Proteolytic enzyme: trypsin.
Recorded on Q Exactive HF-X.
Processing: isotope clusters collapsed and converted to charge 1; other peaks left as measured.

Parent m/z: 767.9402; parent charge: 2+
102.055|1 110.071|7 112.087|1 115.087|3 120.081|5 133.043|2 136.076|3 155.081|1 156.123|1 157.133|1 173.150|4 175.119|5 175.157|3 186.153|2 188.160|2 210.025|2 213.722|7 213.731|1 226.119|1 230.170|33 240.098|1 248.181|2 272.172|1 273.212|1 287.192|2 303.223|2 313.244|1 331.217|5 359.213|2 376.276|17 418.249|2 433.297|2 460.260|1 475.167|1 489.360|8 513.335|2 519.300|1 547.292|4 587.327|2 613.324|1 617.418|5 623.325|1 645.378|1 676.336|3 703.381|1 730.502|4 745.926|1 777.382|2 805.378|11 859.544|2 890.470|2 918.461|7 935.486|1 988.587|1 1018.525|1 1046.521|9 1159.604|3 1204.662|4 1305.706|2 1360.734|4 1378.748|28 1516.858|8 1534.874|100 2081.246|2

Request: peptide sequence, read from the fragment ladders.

Precursor m/z 767.9402 at 2+ works out to 1533.866 Da neutral mass.

y series read C-terminus first; origin at water plus a proton (19.018):
y1 376.276: +357.258 = K(+229.16)
y2 489.360: +113.084 = L/I
y3 617.418: +128.058 = Q
y4 730.502: +113.084 = L/I
y5 859.544: +129.042 = E
y6 988.587: +129.043 = E
y8 1204.662: +216.075 = possibly D + T, or E + S
Remainder from the last y ion to MH+: 330.21 = T with the terminal +229.16

Series: b; read from: N-terminus; start: a proton (1.007):
b1 331.217: +330.210 = T with the terminal +229.16
b2 418.249: +87.032 = S
b3 547.292: +129.043 = E
b4 676.336: +129.044 = E
b5 805.378: +129.042 = E
b6 918.461: +113.083 = L/I
b7 1046.521: +128.060 = Q
b8 1159.604: +113.083 = L/I
Taking water and the last b ion from MH+ leaves 357.26 = K(+229.16)

The matched sequence, (+229.16)-TSEEELQLK(+229.16), has a theoretical mass of 1533.866 Da. The steps do not tell L from I, so the letters chosen there are not shown by the ladders.

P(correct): 0.99
Peak identities:
376.276 y1
489.360 y2
617.418 y3
730.502 y4
859.544 y5
988.587 y6
1204.662 y8
331.217 b1
418.249 b2
547.292 b3
676.336 b4
805.378 b5
918.461 b6
1046.521 b7
1159.604 b8
303.223 a1
519.300 a3
777.382 a5
890.470 a6
1018.525 a7
1534.874 prec
475.167 int. SEEE
102.055 E immonium
230.170 whole tag